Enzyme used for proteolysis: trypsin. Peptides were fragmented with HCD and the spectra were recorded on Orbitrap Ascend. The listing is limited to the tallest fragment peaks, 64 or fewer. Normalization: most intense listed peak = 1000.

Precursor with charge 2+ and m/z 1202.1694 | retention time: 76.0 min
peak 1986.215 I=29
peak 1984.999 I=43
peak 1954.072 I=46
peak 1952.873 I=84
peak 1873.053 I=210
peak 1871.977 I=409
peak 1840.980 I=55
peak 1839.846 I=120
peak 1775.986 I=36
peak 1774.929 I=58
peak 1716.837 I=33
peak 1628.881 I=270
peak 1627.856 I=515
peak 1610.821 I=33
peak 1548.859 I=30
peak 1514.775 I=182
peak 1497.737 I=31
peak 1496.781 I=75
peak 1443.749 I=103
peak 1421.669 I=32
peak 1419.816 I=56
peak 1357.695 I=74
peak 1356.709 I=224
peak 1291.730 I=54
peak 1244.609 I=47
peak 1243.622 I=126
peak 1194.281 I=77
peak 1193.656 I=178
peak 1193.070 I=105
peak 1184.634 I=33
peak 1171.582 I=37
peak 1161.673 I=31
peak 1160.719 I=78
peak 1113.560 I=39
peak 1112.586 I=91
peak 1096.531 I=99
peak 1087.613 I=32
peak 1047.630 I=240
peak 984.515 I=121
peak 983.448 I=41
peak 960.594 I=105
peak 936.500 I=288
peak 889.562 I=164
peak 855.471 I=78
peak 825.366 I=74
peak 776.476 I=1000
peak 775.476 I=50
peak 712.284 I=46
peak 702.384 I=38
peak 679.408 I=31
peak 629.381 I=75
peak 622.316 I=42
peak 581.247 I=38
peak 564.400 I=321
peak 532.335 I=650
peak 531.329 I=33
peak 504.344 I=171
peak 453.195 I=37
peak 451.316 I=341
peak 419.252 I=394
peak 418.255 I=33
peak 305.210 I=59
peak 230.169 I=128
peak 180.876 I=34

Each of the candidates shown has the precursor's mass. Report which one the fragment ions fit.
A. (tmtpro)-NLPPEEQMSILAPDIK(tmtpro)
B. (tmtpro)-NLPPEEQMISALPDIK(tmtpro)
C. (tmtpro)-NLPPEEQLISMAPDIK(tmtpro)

Selected: B, (tmtpro)-NLPPEEQMISALPDIK(tmtpro). For the b and y ions, the match counts are 17 for A, 21 for B and 13 for C.

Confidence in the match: confident, 99%
Peak identities: 305.210 [cleaved tag] | 419.252 [b1] | 451.316 [y1] | 453.195 [internal-PPEE] | 504.344 [a2] | 532.335 [b2] | 564.400 [y2] | 629.381 [b3] | 776.476 [y4] | 855.471 [b5] | 889.562 [y5] | 936.500 [y14^2] | 960.594 [y6] | 984.515 [b6] | 1047.630 [y7] | 1112.586 [b7] | 1160.719 [y8] | 1193.656 [prec-NH3^2] | 1243.622 [b8] | 1291.730 [y9] | 1356.709 [b9] | 1419.816 [y10] | 1443.749 [b10] | 1496.781 [b11-H2O] | 1497.737 [b11-NH3] | 1514.775 [b11] | 1548.859 [y11] | 1610.821 [b12-NH3] | 1627.856 [b12] | 1774.929 [y13] | 1871.977 [y14]